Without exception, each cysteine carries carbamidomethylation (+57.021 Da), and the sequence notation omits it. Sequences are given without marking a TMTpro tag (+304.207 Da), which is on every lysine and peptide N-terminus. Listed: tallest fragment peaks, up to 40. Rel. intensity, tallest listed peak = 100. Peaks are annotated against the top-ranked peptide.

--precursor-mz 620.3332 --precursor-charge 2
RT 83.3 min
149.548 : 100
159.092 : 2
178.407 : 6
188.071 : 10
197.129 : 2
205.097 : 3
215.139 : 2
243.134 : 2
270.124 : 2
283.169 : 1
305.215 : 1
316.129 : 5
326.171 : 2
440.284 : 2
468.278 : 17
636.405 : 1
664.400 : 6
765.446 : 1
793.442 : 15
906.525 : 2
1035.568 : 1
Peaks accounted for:
159.09 imm. W
205.10 y1
305.22 tag ion
316.13 y2-H2O
326.17 int. PVE
440.28 a1
468.28 b1
636.41 a3
664.40 b3
765.45 a4
793.44 b4
906.53 b5
1035.57 b6
Leading candidate: YPVELEW
Assignment confidence: secure
Precursor mass error: +0.9 ppm | Backbone bonds with an ion: 5 of 6 | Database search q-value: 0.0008 | Protein: Amidophosphoribosyltransferase (PPAT, Q06203) | Precursor neutral mass: 1238.652 Da

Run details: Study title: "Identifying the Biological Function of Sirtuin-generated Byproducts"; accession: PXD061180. Species: Homo sapiens. Experimental condition: strain: HCT116; material: cell lysate; extract: soluble fraction after 48-58 °C heat gradient; multiplexed treatments: water control, O-acetyl-ADP-ribose, ADP-ribose, nicotinamide, NAD, AMP (1 mM each). Digestion enzyme: trypsin. Measured on Orbitrap Fusion Lumos (HCD).